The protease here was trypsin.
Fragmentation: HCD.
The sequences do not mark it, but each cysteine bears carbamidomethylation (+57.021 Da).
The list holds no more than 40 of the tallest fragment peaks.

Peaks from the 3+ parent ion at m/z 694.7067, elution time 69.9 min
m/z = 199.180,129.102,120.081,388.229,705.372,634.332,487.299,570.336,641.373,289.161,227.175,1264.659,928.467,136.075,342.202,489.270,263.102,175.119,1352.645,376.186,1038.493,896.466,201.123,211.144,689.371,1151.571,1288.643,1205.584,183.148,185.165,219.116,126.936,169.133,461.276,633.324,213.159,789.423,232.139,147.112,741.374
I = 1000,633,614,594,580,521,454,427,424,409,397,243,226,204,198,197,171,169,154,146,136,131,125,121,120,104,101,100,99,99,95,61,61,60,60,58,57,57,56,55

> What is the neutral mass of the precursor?
Evaluating 3 × (m/z − 1.00728) gives 2081.098 Da.

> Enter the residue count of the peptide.
It has 19 residues.

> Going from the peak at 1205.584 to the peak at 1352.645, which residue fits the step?
Observed 147.061, residue mass 147.068, matched to phenylalanine (F).

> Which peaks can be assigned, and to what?
199.180 a2, 120.081 imm F, 388.229 y4, 705.372 y7, 634.332 y6, 487.299 y5, 570.336 y6-CH4SO, 641.373 y7-CH4SO, 289.161 y3, 227.175 b2, 1264.659 b11, 928.467 y17²⁺, 342.202 b3, 489.270 b4, 263.102 int(DF), 175.119 y1, 1352.645 y13, 376.186 int(IDF), 896.466 y17-CH4SO²⁺, 689.371 b12²⁺, 1205.584 y12, 461.276 a4, 232.139 y2

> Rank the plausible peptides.
IIDFIKFDTGNLAM[Oxidation]VVGGR (99%)

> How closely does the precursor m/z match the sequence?
Error +0.2 ppm vs. calculated m/z 694.7066.